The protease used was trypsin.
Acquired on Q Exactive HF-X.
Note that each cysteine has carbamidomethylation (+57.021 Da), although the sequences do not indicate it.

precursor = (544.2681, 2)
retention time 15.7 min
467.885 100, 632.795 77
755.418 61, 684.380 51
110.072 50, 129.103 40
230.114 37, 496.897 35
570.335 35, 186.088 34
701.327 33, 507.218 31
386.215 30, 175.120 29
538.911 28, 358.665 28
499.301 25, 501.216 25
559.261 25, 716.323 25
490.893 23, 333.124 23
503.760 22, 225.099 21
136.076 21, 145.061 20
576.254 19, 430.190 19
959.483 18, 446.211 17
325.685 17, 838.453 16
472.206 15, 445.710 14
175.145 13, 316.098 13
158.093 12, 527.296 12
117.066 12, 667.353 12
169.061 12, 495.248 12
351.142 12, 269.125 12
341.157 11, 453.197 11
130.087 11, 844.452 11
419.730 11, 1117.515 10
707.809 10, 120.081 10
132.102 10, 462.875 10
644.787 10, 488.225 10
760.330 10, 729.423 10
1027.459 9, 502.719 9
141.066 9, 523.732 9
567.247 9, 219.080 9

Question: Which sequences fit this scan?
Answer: ANM[Oxidation]ANALRPN [near certain, 99%]

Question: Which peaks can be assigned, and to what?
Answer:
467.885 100 n/a, 632.795 77 n/a
755.418 61 y7, 684.380 51 y6
110.072 50 n/a, 129.103 40 n/a
230.114 37 y2, 496.897 35 n/a
570.335 35 y5, 186.088 34 b2
701.327 33 n/a, 507.218 31 n/a
386.215 30 y3, 175.120 29 n/a
538.911 28 n/a, 358.665 28 n/a
499.301 25 y4, 501.216 25 n/a
559.261 25 n/a, 716.323 25 n/a
490.893 23 n/a, 333.124 23 b3
503.760 22 n/a, 225.099 21 n/a
136.076 21 n/a, 145.061 20 n/a
576.254 19 n/a, 430.190 19 n/a
959.483 18 n/a, 446.211 17 n/a
325.685 17 n/a, 838.453 16 y8-CH4SO
472.206 15 n/a, 445.710 14 n/a
175.145 13 n/a, 316.098 13 b3-NH3
158.093 12 a2, 527.296 12 n/a
117.066 12 n/a, 667.353 12 y6-NH3
169.061 12 b2-NH3, 495.248 12 n/a
351.142 12 n/a, 269.125 12 b3-CH4SO
341.157 11 n/a, 453.197 11 n/a
130.087 11 n/a, 844.452 11 n/a
419.730 11 n/a, 1117.515 10 n/a
707.809 10 n/a, 120.081 10 n/a
132.102 10 n/a, 462.875 10 n/a
644.787 10 n/a, 488.225 10 n/a
760.330 10 n/a, 729.423 10 n/a
1027.459 9 n/a, 502.719 9 n/a
141.066 9 n/a, 523.732 9 n/a
567.247 9 n/a, 219.080 9 n/a

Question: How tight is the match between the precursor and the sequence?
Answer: Calculated m/z 544.2693 implies an error of -2.2 ppm.

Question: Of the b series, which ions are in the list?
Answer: b2 and b3.

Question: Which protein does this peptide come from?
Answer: N-acetylmuramoyl-L-alanine amidase Rv3717 (Rv3717, I6Y4D2, Mycobacterium tuberculosis), residues 110 to 119.

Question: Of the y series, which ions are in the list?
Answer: y2, y3, y4, y5, y6 and y7.